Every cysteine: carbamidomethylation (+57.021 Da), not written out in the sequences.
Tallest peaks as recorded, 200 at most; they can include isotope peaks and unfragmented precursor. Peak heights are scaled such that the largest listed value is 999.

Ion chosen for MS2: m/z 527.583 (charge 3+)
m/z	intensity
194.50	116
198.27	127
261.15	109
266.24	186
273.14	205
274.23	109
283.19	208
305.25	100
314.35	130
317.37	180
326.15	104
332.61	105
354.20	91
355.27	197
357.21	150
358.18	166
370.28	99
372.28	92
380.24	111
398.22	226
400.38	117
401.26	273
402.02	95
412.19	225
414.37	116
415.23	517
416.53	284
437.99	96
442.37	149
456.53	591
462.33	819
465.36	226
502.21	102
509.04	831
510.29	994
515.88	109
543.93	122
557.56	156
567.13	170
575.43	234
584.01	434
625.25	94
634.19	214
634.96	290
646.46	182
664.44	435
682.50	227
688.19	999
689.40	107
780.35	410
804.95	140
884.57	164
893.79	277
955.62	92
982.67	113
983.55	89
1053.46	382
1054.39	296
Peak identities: y2+ +S(ph)K 314.35, y3+ +T 415.23, y6+ +T(ph)AL 780.35, b6+ 575.43, b8++ +LL 401.26, b9+ +T(ph) 982.67, b10+ +A 1053.46, b11++ +L 584.01, y3-H3PO4+ 317.37, y4-H2O+ 510.29, y6-H3PO4+ 682.50, b9-H3PO4+ 884.57, b10-H3PO4+ 955.62, y3-NH3+ or y7-H3PO4++ 398.22, b9+ iso1 983.55, b10+ iso1 1054.39
Peptide: FGLEAGLLT(ph)ALTS(ph)K
Confidence in the match: 50%
Could also be: FGLEAGLLT(ph)ALT(ph)SK (prob. 30%); FGLEAGLLTALT(ph)S(ph)K (prob. 20%)
The site of the modification is ambiguous.
Measured neutral mass: 1579.727 Da

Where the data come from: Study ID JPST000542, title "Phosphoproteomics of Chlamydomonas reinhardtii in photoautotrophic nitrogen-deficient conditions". Recorded for this sample: organism: Chlamydomonas reinhardtii; material: cells; genotype: wild type; medium: photoautotrophic, nitrogen-deficient, air with 5% CO2. The peptides result from digestion with trypsin. Source instrument: LTQ Orbitrap. Fragment masses are of low resolution, good to about 0.5 m/z.